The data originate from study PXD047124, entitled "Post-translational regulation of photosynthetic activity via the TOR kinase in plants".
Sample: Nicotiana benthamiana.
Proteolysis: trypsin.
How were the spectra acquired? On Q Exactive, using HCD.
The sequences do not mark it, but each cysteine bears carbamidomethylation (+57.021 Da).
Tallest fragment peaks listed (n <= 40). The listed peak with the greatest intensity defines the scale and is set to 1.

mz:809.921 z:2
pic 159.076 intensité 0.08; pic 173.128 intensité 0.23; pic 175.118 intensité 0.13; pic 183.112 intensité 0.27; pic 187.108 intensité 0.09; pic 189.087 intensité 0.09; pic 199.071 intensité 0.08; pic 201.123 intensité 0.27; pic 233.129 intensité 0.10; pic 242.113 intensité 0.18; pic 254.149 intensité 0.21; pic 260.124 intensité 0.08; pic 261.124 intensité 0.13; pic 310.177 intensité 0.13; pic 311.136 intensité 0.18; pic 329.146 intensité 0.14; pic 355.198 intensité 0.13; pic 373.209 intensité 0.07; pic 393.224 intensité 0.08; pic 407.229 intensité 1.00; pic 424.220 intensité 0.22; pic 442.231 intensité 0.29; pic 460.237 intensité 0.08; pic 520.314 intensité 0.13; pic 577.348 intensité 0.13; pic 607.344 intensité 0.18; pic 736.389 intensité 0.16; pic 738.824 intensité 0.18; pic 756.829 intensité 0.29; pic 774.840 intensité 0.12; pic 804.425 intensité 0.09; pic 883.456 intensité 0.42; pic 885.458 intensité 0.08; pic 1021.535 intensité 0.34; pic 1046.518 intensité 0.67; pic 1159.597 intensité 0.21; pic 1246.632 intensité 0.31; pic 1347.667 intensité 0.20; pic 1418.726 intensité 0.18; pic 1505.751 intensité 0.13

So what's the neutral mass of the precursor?
1617.827 Da, from (m/z − 1.00728) × 2.

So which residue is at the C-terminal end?
Lysine, i.e. K.

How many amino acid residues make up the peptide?
Its length is 14 residues.

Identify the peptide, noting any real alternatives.
ISATSIYFESLPYK [99%]

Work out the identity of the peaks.
y(3) = 407.229; y(8) = 1046.518; b(8) = 883.456; y(10) = 1246.632; y(7)^2 = 442.231; b(2) = 201.123; b(2)-H2O = 183.112; a(2) = 173.128; int IYF = 424.220; y(9) = 1159.597; b(3)-H2O = 254.149; y(11) = 1347.667; int SAT-H2O = 242.113; int YF = 311.136; y(5) = 607.344; y(12) = 1418.726; b(7) = 736.389; y(13) = 1505.751; b(4)-H2O = 355.198; y(4) = 520.314; y(2) = 310.177; int PY = 261.124; int PY-CO = 233.129; int TS = 189.087; b(5) = 460.237; int SAT = 260.124; int SA = 159.076; b(4) = 373.209

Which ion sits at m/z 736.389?
You are looking at b(7) at m/z 736.389, which corresponds to the first 7 residues (ISATSIY), charge 1+.

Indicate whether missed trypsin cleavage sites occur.
Missed sites: 0.

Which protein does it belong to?
Serine hydroxymethyltransferase (LOC104217513, A0A1U7VDD2, Nicotiana sylvestris), residues 147 to 160 (shared; other genes: 4).

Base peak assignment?
Assignment for m/z 407.229: y(3), i.e. the last 3 residues (PYK), charge 1+.